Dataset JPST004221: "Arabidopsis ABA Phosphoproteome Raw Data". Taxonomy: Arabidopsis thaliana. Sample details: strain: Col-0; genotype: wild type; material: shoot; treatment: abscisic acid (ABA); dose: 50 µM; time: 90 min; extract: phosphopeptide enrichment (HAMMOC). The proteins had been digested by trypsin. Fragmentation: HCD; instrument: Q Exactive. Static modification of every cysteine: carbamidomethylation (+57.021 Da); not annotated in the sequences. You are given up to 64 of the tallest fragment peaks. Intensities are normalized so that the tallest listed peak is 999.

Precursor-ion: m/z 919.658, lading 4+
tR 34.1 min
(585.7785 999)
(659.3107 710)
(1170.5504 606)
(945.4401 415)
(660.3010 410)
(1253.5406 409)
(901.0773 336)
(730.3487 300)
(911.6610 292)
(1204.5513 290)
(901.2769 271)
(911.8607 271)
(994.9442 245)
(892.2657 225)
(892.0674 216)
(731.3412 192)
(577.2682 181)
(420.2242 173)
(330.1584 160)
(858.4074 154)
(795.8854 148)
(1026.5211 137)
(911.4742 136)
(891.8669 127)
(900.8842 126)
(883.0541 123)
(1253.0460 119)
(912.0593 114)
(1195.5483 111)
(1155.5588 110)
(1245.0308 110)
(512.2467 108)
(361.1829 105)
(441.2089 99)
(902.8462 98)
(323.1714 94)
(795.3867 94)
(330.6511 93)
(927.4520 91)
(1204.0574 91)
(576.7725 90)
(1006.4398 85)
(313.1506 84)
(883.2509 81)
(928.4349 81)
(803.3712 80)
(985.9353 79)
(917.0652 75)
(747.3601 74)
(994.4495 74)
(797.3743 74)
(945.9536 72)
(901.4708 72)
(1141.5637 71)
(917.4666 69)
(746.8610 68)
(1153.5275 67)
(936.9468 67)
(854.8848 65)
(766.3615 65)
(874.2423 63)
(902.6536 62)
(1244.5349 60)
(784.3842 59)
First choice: KPVQSENGSVN[Deamidated]GNT[Phospho]S[Phospho]KPNSPPPQPQSQAPSNGER
Estimated confidence: tentative, 50%
Other contenders: KPVQSEN[Deamidated]GSVNGNT[Phospho]S[Phospho]KPNSPPPQPQSQAPSNGER - doubtful, 25%
Fragment annotation, assuming the first: 313.1506 int(PQS) | 323.1714 int(PPQ) | 330.1584 y6++ | 361.1829 y3 | 420.2242 int(PPPQ) | 441.2089 int(QPQS) | 512.2467 int(PQSQA) | 576.7725 y11-H2O++ | 577.2682 y11-NH3++ | 585.7785 y11++ | 659.3107 y6 | 730.3487 y7 | 746.8610 y14++ | 747.3601 y14++ iso1 | 795.3867 y15++ | 795.8854 y15++ iso1 | 858.4074 y8 | 917.0652 y25+++ | 927.4520 b9 | 945.4401 y9 | 994.9442 b19-H3PO4++ | 1006.4398 b28+++ | 1026.5211 b10 | 1153.5275 y11-NH3 | 1170.5504 y11 | 1204.5513 b23-H3PO4++ | 1244.5349 b23-H2O++ | 1245.0308 b23-NH3++ | 1253.5406 b23++